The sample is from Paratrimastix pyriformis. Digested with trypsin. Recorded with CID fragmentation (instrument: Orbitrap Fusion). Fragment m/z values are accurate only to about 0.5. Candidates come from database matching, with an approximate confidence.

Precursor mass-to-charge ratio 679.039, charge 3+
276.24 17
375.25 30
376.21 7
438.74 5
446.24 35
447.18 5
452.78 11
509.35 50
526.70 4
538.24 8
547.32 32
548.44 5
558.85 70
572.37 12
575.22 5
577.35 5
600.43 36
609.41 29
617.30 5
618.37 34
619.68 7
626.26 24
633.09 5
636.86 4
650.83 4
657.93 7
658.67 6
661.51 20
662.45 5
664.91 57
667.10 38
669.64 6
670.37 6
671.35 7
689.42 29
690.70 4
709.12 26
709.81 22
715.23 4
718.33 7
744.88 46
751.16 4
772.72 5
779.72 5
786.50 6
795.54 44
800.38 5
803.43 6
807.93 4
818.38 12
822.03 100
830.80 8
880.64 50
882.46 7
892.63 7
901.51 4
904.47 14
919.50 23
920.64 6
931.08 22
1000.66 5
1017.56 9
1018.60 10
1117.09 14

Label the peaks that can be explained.
276.24 → y2
375.25 → y3
446.24 → y4
547.32 → y5
618.37 → y6
689.42 → y7
818.38 → y8
919.50 → y9
1018.60 → y10
661.51 → b5
718.33 → b6
904.47 → b7
452.78 → b7++
1017.56 → b8
558.85 → b9++
609.41 → b10++
709.81 → b12++
744.88 → b13++
795.54 → b14++
830.80 → b15++
880.64 → b16++
931.08 → b17++
671.35 → y7-H2O
800.38 → y8-H2O
901.51 → y9-H2O
572.37 → b4-H2O
600.43 → b10-H2O++
664.91 → b11-H2O++
786.50 → b14-H2O++
822.03 → b15-H2O++
509.35 → b8++ or y10++
376.21 → y3 isotope
447.18 → y4 isotope
548.44 → y5 isotope
662.45 → b5 isotope
920.64 → y9 isotope

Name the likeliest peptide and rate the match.
1) (+229.16)-TATSAGWLVTEAATAVTR: almost certain

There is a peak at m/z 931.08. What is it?
The identity of the m/z 931.08 peak is b17++: the first 17 residues (TATSAGWLVTEAATAVT), charge 2+.

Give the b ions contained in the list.
b5, b6, b7, b8, b9, b10, b12, b13, b14, b15, b16 and b17.

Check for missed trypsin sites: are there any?
Missed cleavages: none.

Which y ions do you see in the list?
y2, y3, y4, y5, y6, y7, y8, y9 and y10.